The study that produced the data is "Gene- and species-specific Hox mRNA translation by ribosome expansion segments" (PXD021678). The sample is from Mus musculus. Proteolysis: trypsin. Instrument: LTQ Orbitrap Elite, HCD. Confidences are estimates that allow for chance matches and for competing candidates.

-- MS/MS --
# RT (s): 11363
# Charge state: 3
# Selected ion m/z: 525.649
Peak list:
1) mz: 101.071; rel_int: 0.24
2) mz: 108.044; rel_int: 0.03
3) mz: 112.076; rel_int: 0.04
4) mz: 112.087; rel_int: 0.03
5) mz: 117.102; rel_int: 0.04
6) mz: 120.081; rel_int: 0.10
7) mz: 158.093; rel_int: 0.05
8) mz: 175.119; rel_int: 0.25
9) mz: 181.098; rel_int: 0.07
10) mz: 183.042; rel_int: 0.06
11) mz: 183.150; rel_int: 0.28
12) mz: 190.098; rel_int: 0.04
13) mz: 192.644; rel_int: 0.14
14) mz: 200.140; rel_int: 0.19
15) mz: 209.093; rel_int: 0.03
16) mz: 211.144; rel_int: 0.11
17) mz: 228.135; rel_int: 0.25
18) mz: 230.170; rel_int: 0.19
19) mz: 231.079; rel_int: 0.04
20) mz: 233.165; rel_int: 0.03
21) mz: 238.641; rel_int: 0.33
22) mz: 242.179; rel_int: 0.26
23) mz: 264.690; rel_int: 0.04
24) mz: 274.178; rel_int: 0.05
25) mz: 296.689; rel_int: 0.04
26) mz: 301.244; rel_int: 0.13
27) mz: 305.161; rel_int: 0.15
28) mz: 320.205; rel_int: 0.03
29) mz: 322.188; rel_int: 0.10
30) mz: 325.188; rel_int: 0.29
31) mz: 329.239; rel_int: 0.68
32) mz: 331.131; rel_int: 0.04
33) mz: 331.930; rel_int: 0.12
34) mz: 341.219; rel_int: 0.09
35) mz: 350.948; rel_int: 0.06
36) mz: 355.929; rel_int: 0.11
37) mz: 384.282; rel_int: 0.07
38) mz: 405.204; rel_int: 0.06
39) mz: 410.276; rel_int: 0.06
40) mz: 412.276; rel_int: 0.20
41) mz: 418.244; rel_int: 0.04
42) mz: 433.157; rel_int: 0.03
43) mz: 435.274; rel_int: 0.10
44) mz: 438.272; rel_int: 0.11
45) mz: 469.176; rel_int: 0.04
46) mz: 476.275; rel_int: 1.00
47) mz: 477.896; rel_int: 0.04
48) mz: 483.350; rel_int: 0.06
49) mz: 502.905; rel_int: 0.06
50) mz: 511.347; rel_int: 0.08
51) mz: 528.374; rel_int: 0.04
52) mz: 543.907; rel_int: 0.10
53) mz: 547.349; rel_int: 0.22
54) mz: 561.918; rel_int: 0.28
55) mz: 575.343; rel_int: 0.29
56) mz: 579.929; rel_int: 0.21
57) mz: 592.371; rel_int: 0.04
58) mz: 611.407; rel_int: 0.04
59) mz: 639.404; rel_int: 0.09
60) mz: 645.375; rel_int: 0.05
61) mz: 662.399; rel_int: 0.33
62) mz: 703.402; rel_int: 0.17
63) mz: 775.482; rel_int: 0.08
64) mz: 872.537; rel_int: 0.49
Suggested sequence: (+229.16)-VM(+15.99)VQPINLIFR
Assignment confidence: almost certain, 99%
Mods: a TMT 6/10/11-plex tag on the N-terminus and oxidation on M2
Molecular formula: C70[13C]4H124N17[15N]O17S
Cleavages seen: 9 of 10
From protein: Small nuclear ribonucleoprotein E (Snrpe, P62305)
Organism: Mus musculus
Order taken from the database: N7-L8
Marked peaks:
* 101.071 = immonium Q
* 112.087 = immonium R-NH3
* 120.081 = immonium F
* 158.093 = y1-NH3
* 175.119 = y1
* 183.150 = internal PI-CO
* 200.140 = internal VQ-CO
* 211.144 = internal PI
* 228.135 = internal VQ
* 230.170 = tag ion
* 301.244 = a1
* 305.161 = y2-NH3
* 322.188 = y2
* 325.188 = internal VQP
* 329.239 = b1
* 341.219 = internal INL
* 412.276 = b2-CH4SO
* 418.244 = y3-NH3
* 435.274 = y3
* 438.272 = internal VQPI
* 476.275 = b2
* 511.347 = b3-CH4SO
* 547.349 = a3
* 575.343 = b3
* 639.404 = b4-CH4SO
* 645.375 = y5-NH3
* 662.399 = y5
* 703.402 = b4
* 775.482 = y6
* 872.537 = y7